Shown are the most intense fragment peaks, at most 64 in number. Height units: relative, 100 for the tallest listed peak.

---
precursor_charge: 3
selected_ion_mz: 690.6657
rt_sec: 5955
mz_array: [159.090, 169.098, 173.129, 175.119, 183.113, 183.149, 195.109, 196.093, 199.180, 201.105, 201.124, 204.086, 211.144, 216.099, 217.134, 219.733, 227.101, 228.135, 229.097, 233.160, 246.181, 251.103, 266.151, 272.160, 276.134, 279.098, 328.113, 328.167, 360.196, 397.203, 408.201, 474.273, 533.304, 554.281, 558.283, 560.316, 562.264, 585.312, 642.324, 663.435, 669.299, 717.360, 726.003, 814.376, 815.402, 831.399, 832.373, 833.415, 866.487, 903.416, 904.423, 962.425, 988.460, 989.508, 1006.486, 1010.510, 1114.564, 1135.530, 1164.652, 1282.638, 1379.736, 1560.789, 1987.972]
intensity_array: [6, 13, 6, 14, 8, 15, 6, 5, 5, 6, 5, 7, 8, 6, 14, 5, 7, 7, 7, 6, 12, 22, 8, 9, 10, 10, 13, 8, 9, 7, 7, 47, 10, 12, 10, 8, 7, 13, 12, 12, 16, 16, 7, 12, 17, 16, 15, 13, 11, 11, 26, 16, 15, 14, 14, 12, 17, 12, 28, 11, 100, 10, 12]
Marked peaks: 228.135 GLG internal, 246.181 y2, 272.160 LGT internal, 328.167 PMV internal, 360.196 y3-NH3, 474.273 y4, 562.264 b5, 585.312 y5-H2O, 717.360 y6, 814.376 y7-NH3, 815.402 b8-H2O, 831.399 y7, 833.415 b8, 962.425 y8
Peptide candidates:
* M(+15.99)PIFGLGTFQMNNEPMVK (90%)
Modifications: oxidation on M1 | Molecular formula: C92H144N22O26S3 | Monoisotopic mass: 2068.9784 Da | Precursor error: -1.5 ppm | Share of listed intensity explained: 24% | Bond coverage: 7 of 17 | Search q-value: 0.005 | Protein match: NADP-dependent oxidoreductase domain-containing protein (g.36223, A0A1B6FRX0) | Location: 20-37 | Precursor neutral mass: 2068.975 Da | Residues the ladder does not order: M1-G5, L6-T8, F9-Q10, N13-E14, P15-M16, V17-K18

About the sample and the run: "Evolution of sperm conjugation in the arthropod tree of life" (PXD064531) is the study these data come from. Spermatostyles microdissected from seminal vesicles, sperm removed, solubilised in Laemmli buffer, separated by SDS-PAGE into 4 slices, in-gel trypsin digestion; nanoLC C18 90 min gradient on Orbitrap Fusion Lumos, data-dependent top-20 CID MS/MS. The sample: organism: Cuerna striata; material: spermatostyles (pooled from several males); extract: SDS-PAGE gel slice, in-gel tryptic digest; fraction: gel slice 3. For digestion, trypsin was used. Acquisition instrument: Orbitrap Fusion Lumos.